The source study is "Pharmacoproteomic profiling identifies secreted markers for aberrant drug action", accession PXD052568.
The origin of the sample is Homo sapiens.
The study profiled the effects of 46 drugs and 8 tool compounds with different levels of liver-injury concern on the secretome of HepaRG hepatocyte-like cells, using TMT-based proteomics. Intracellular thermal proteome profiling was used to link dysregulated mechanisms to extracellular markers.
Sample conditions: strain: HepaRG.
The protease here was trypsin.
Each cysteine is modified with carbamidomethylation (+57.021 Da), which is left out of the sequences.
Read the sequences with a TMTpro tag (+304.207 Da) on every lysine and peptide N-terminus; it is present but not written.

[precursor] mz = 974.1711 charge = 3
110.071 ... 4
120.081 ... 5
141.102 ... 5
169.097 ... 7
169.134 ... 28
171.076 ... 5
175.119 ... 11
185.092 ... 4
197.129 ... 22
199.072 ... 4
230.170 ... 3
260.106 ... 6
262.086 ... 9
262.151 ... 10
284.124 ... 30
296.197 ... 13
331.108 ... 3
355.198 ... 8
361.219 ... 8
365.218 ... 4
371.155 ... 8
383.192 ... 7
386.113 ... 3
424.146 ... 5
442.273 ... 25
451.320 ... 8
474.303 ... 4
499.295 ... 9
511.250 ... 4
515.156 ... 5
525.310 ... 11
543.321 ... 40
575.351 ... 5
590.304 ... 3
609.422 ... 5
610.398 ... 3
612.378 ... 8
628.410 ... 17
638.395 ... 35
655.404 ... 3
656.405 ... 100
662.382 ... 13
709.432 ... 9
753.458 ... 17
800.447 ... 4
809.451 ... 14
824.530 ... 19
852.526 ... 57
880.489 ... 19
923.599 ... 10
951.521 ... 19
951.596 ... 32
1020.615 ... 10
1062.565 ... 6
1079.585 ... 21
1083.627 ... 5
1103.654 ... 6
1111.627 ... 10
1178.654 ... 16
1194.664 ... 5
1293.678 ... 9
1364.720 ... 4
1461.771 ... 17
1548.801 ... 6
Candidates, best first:
- HTLPVVCTCSPADVQAAFSTIVSR (confident, 99%)
Formula: C120[13C]7H207N33[15N]2O39S2 | Calculated mass: 2919.4907 Da | Bonds covered: 22 of 23 | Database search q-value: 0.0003 | From protein: Phosphofurin acidic cluster sorting protein 2 (PACS2, Q86VP3) | Species: Homo sapiens
Annotation:
110.071 ... 4 <imm(H)>
120.081 ... 5 <imm(F)>
141.102 ... 5 <int(PA-CO)>
169.097 ... 7 <int(PA)>
169.134 ... 28 <int(PV-CO)>
171.076 ... 5 <?>
175.119 ... 11 <y(1)>
185.092 ... 4 <int(SP)>
197.129 ... 22 <int(PV)>
199.072 ... 4 <?>
230.170 ... 3 <?>
260.106 ... 6 <int(VC)>
262.086 ... 9 <int(CT)>
262.151 ... 10 <y(2)>
284.124 ... 30 <int(PAD)>
296.197 ... 13 <int(PVV)>
331.108 ... 3 <?>
355.198 ... 8 <?>
361.219 ... 8 <y(3)>
365.218 ... 4 <?>
371.155 ... 8 <int(SPAD)>
383.192 ... 7 <int(PADV)>
386.113 ... 3 <?>
424.146 ... 5 <?>
442.273 ... 25 <b(1)>
451.320 ... 8 <?>
474.303 ... 4 <y(4)>
499.295 ... 9 <?>
511.250 ... 4 <int(PADVQ)>
515.156 ... 5 <?>
525.310 ... 11 <b(2)-H2O>
543.321 ... 40 <b(2)>
575.351 ... 5 <y(5)>
590.304 ... 3 <?>
609.422 ... 5 <?>
610.398 ... 3 <?>
612.378 ... 8 <?>
628.410 ... 17 <a(3)>
638.395 ... 35 <b(3)-H2O>
655.404 ... 3 <?>
656.405 ... 100 <b(3)>
662.382 ... 13 <y(6)>
709.432 ... 9 <?>
753.458 ... 17 <b(4)>
800.447 ... 4 <?>
809.451 ... 14 <y(7)>
824.530 ... 19 <a(5)>
852.526 ... 57 <b(5)>
880.489 ... 19 <y(8)>
923.599 ... 10 <a(6)>
951.521 ... 19 <y(9)>
951.596 ... 32 <b(6)>
1020.615 ... 10 <?>
1062.565 ... 6 <y(10)-NH3>
1079.585 ... 21 <y(10)>
1083.627 ... 5 <a(7)>
1103.654 ... 6 <?>
1111.627 ... 10 <b(7)>
1178.654 ... 16 <y(11)>
1194.664 ... 5 <b(8)-H2O>
1293.678 ... 9 <y(12)>
1364.720 ... 4 <y(13)>
1461.771 ... 17 <y(14)>
1548.801 ... 6 <y(15)>